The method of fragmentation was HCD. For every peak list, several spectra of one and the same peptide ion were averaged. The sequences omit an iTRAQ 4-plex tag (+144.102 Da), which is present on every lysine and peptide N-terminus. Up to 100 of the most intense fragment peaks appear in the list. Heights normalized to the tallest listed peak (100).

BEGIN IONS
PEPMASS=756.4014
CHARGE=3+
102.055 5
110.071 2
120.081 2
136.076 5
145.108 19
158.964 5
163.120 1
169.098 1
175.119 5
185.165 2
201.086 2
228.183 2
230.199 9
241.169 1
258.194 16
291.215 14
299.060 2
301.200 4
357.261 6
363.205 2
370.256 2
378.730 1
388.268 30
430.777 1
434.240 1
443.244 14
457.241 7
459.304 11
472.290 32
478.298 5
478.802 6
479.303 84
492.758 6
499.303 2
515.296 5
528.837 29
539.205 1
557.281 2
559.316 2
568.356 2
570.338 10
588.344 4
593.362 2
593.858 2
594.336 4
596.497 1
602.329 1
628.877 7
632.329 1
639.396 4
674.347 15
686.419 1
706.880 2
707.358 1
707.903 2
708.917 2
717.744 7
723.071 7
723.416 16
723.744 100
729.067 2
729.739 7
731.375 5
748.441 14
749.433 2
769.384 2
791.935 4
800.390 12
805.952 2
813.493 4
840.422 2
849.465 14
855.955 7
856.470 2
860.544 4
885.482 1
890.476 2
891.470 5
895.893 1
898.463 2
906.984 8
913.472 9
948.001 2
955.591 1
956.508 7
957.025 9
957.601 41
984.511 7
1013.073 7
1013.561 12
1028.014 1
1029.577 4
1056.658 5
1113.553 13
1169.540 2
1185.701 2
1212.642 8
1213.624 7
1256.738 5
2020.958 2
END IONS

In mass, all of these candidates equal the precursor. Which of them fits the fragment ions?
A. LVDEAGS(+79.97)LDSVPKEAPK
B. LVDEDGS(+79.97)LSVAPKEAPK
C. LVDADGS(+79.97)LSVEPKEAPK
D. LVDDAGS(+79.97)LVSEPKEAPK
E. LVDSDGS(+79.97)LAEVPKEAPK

The answer is LVDSDGS(+79.97)LAEVPKEAPK, option E.

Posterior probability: 0.99
Ion assignments: 102.055 (E immonium), 145.108 (tag ion), 169.098 (internal-AP), 201.086 (internal-AE), 230.199 (a1), 258.194 (b1), 291.215 (y1), 357.261 (b2), 370.256 (y2-H2O), 388.268 (y2), 430.777 (y5++), 459.304 (y3), 472.290 (b3), 479.303 (y6++), 499.303 (internal-PKE), 528.837 (y7++), 559.316 (b4), 570.338 (y4-H2O), 588.344 (y4), 593.362 (y8++), 593.858 (y8++ M+1), 628.877 (y9++), 674.347 (b5), 723.744 (p-H3PO4+++), 731.375 (b6), 748.441 (y12-H3PO4++), 800.390 (b7-H3PO4), 805.952 (y13-H3PO4++), 840.422 (b13++), 849.465 (y14-H3PO4++), 855.955 (b14-H3PO4++), 856.470 (b14-H3PO4++ M+1), 860.544 (y5), 891.470 (b15-H3PO4++), 898.463 (y14++), 906.984 (y15-H3PO4++), 913.472 (b8-H3PO4), 956.508 (y16-H3PO4++), 957.025 (y16-H3PO4++ M+1), 957.601 (y6), 984.511 (b9-H3PO4), 1056.658 (y7), 1113.553 (b10-H3PO4), 1185.701 (y8), 1212.642 (b11-H3PO4), 1256.738 (y9)